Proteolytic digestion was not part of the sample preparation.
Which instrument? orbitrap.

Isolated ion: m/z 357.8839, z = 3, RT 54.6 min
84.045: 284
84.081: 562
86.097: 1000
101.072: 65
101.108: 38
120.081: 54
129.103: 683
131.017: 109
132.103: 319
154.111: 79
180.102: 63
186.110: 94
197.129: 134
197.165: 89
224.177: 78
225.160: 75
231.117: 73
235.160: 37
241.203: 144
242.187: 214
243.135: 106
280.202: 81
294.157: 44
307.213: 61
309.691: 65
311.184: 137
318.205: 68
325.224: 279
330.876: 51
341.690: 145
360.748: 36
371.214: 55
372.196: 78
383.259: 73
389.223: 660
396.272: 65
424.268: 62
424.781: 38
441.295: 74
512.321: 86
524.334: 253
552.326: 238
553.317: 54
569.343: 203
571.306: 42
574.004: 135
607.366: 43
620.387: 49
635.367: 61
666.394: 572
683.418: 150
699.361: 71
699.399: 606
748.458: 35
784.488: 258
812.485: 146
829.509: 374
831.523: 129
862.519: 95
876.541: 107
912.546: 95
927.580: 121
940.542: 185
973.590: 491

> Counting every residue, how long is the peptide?
Residues: 9.

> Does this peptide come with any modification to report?
Yes. On the peptide: oxidation on M3.

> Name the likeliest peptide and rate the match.
KLM[Oxidation]PGRIQL
Probability correct: 99%
Could also be: nothing close

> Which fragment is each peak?
84.045 immonium Q-NH3, 84.081 immonium K-NH3, 86.097 immonium L/I, 101.072 immonium Q, 101.108 a1, 132.103 y1, 186.110 b3-H2O++, 224.177 b2-H2O, 225.160 b2-NH3, 242.187 b2, 243.135 y2-NH3, 311.184 internal-PGR, 325.224 b3-CH4SO, 341.690 b6-NH3++, 371.214 b3-H2O, 372.196 b3-NH3, 389.223 b3, 424.268 internal-PGRI, 512.321 y4-NH3, 552.326 internal-PGRIQ, 569.343 y5-NH3, 666.394 y6-NH3, 683.418 y6, 699.399 b6, 784.488 a7, 812.485 b7, 876.541 b8-CH4SO, 912.546 a8, 940.542 b8

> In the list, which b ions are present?
b2, b3, b6, b7 and b8.

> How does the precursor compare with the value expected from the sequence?
Error +2.6 ppm vs. calculated m/z 357.8830.

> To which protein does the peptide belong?
RNA-binding protein 47 (RBM47, A0AV96), residues 213 to 221.